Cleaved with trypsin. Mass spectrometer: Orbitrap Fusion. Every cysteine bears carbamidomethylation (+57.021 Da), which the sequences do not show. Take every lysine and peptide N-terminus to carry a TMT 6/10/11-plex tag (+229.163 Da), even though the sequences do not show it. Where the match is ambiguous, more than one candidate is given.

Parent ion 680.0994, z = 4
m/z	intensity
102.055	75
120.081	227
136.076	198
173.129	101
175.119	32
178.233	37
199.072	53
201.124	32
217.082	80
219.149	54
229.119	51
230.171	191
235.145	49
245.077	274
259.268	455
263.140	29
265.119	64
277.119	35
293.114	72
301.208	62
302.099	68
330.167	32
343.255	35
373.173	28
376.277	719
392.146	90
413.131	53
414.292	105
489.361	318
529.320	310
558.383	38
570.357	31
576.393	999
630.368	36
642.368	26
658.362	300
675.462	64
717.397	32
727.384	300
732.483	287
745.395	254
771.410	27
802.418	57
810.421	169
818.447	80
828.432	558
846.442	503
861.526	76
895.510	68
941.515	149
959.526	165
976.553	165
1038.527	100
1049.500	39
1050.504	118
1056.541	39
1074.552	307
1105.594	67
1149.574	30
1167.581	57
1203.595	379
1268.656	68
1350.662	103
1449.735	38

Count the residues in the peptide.
Residues: 20.

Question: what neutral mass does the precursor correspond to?
2716.368 Da, calculated as (m/z − 1.00728) × 4.

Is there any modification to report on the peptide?
Yes, it bears deamidation on N14.

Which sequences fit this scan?
AIDESTIDEFVYEN[Deamidated]EGVSLK (firm)

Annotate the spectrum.
376.277: y1
489.361: y2
576.393: y3
675.462: y4
732.483: y5
861.526: y6
976.553: y7
1105.594: y8
1268.656: y9
301.208: b1
414.292: b2
529.320: b3
658.362: b4
745.395: b5
846.442: b6
959.526: b7
1074.552: b8
1203.595: b9
1350.662: b10
1449.735: b11
558.383: y3-H2O
727.384: b5-H2O
828.432: b6-H2O
941.515: b7-H2O
1056.541: b8-H2O
630.368: a4
717.397: a5
818.447: a6
173.129: int(SL-CO)
199.072: int(ES-H2O)
201.124: int(SL)
217.082: int(ES)
229.119: int(ID)
235.145: int(VY-CO)
245.077: int(DE)
263.140: int(VY)
265.119: int(YE-CO)
277.119: int(EF)
293.114: int(YE)
302.099: int(N[Deamidated]EG)
330.167: int(TID)
373.173: int(EGVS)
392.146: int(DEF)
102.055: Imm-E
120.081: Imm-F
136.076: Imm-Y
230.171: whole tag

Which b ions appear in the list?
b1, b2, b3, b4, b5, b6, b7, b8, b9, b10 and b11.

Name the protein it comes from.
Biotin carboxyl carrier protein of acetyl-CoA carboxylase (accB, P49786), residues 13 to 32.